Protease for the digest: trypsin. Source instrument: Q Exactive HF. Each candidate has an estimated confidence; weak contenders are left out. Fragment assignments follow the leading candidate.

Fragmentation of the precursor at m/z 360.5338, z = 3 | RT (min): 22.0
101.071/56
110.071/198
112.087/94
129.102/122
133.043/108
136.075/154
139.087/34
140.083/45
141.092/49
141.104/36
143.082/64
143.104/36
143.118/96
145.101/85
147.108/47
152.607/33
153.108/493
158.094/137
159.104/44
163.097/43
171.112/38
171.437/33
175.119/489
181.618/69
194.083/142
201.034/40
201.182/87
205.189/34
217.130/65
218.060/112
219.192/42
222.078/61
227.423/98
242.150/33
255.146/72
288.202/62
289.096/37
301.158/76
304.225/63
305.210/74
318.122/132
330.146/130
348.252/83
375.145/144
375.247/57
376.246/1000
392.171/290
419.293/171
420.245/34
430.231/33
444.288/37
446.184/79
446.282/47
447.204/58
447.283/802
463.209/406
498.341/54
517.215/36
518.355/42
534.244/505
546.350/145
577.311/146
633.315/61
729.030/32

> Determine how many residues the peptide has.
8 residues in total.

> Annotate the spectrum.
[(175.119, "y1 +R"), (392.171, "y3 +GC[Carbamidomethyl]"), (463.209, "y4 +A"), (534.244, "y5 +A"), (633.315, "y6 +V"), (376.246, "b1 +[iTRAQ8plex]-A"), (447.283, "b2 +A"), (546.350, "b3 +V"), (158.094, "y1-NH3"), (318.122, "y2-NH3"), (375.145, "y3-NH3"), (446.184, "y4-NH3"), (517.215, "y5-NH3"), (348.252, "a1"), (419.293, "a2"), (518.355, "a3"), (143.082, "int(AA)"), (143.118, "int(AV-CO)"), (171.112, "int(AV)"), (218.060, "int(GC[Carbamidomethyl])"), (242.150, "int(AVA)"), (289.096, "int(AGC[Carbamidomethyl])"), (112.087, "R-NH3 immonium"), (133.043, "C(cam) immonium"), (305.210, "whole tag")]

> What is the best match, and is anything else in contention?
1) [iTRAQ8plex]-AAVAAGC[Carbamidomethyl]R | high

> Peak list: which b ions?
b1, b2 and b3.